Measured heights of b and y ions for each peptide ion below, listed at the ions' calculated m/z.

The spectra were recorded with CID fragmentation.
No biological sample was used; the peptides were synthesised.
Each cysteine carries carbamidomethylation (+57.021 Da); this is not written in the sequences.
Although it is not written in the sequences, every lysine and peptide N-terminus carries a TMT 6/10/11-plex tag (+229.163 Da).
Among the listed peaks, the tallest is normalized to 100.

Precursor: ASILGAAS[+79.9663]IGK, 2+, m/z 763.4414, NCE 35
m/z 301.21 intensidad 4 = b(1)
m/z 376.28 intensidad 20 = y(1)
m/z 388.24 intensidad 5 = b(2)
m/z 428.23 intensidad 3 = y(6)^2+
m/z 433.30 intensidad 11 = y(2)
m/z 456.74 intensidad 16 = y(7)^2+
m/z 501.32 intensidad 11 = b(3)
m/z 546.38 intensidad 25 = y(3)
m/z 613.34 intensidad 1 = y(10)^2+
m/z 614.41 intensidad 18 = b(4)
m/z 671.43 intensidad 7 = b(5)
m/z 713.38 intensidad 100 = y(4)
m/z 742.47 intensidad 12 = b(6)
m/z 784.42 intensidad 1 = y(5)
m/z 813.50 intensidad 12 = b(7)
m/z 855.45 intensidad 1 = y(6)
m/z 912.48 intensidad 6 = y(7)
m/z 980.50 intensidad 9 = b(8)
m/z 1025.56 intensidad 3 = y(8)
m/z 1138.64 intensidad 1 = y(9)
m/z 1150.61 intensidad 5 = b(10)
m/z 1225.68 intensidad 2 = y(10)

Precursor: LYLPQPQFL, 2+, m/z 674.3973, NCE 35
m/z 279.17 intensidad 4 = y(2)
m/z 343.25 intensidad 4 = b(1)
m/z 504.28 intensidad 67 = y(4)
m/z 506.32 intensidad 4 = b(2)
m/z 619.40 intensidad 39 = b(3)
m/z 729.39 intensidad 35 = y(6)
m/z 842.48 intensidad 2 = y(7)
m/z 844.51 intensidad 100 = b(5)
m/z 1069.62 intensidad 12 = b(7)

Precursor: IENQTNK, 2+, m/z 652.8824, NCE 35
m/z 343.25 intensidad 48 = b(1)
m/z 376.28 intensidad 33 = y(1)
m/z 472.30 intensidad 61 = b(2)
m/z 481.76 intensidad 4 = y(6)^2+
m/z 490.32 intensidad 48 = y(2)
m/z 586.34 intensidad 24 = b(3)
m/z 591.37 intensidad 57 = y(3)
m/z 714.40 intensidad 39 = b(4)
m/z 719.42 intensidad 15 = y(4)
m/z 815.45 intensidad 26 = b(5)
m/z 833.47 intensidad 89 = y(5)
m/z 929.49 intensidad 24 = b(6)
m/z 962.51 intensidad 100 = y(6)

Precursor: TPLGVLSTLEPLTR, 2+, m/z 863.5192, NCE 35
m/z 331.22 intensidad 30 = b(1)
m/z 486.30 intensidad 55 = y(4)
m/z 541.35 intensidad 7 = b(3)
m/z 598.38 intensidad 15 = b(4)
m/z 615.35 intensidad 6 = y(5)
m/z 697.44 intensidad 20 = b(5)
m/z 698.41 intensidad 11 = y(13)^2+
m/z 728.43 intensidad 7 = y(6)
m/z 810.53 intensidad 14 = b(6)
m/z 829.48 intensidad 10 = y(7)
m/z 897.56 intensidad 6 = b(7)
m/z 916.51 intensidad 25 = y(8)
m/z 998.61 intensidad 4 = b(8)
m/z 1029.59 intensidad 33 = y(9)
m/z 1111.69 intensidad 7 = b(9)
m/z 1128.66 intensidad 7 = y(10)
m/z 1185.68 intensidad 21 = y(11)
m/z 1240.73 intensidad 46 = b(10)
m/z 1298.77 intensidad 4 = y(12)
m/z 1395.82 intensidad 100 = y(13)
m/z 1450.87 intensidad 1 = b(12)
m/z 1551.92 intensidad 3 = b(13)